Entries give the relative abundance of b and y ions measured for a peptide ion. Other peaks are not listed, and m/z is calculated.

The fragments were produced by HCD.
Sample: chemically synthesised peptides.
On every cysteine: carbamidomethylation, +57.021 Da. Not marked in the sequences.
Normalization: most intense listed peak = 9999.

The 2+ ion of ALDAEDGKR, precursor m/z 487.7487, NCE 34
-----
- 175.119   7021 (y1)
- 185.128   2849 (b2)
- 300.155   1025 (b3)
- 303.214   1471 (y2)
- 371.193   2140 (b4)
- 500.235   1705 (b5)
- 615.262   9999 (b6)
- 672.284   1217 (b7)
- 675.342   4082 (y6)
-----

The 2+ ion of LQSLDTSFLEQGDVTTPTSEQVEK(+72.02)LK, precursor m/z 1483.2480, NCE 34
-----
- 242.150   4470 (b2)
- 460.313   3623 (y3)
- 589.356   3706 (y4)
- 1230.658   9999 (y10)
- 1331.705   4191 (y11)
- 1432.753   3923 (y12)
- 1703.870   2345 (y15)
-----

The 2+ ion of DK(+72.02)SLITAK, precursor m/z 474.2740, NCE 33
-----
- 147.113   8085 (y1)
- 218.150   3093 (y2)
- 316.150   2951 (b2)
- 319.198   6786 (y3)
- 403.182   1661 (b3)
- 416.761   521 (y7(2+))
- 432.282   2361 (y4)
- 516.266   295 (b4)
- 545.366   2318 (y5)
- 632.398   9999 (y6)
- 730.398   316 (b6)
-----

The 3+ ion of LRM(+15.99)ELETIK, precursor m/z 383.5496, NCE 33
-----
- 147.113   9999 (y1)
- 209.118   1122 (b3(2+))
- 260.197   3449 (y2)
- 270.192   3032 (b2)
- 273.639   1055 (b4(2+))
- 361.245   2888 (y3)
- 417.228   2661 (b3)
- 518.279   3349 (y8(2+))
- 546.270   7348 (b4)
- 603.371   413 (y5)
- 659.354   563 (b5)
- 788.397   391 (b6)
-----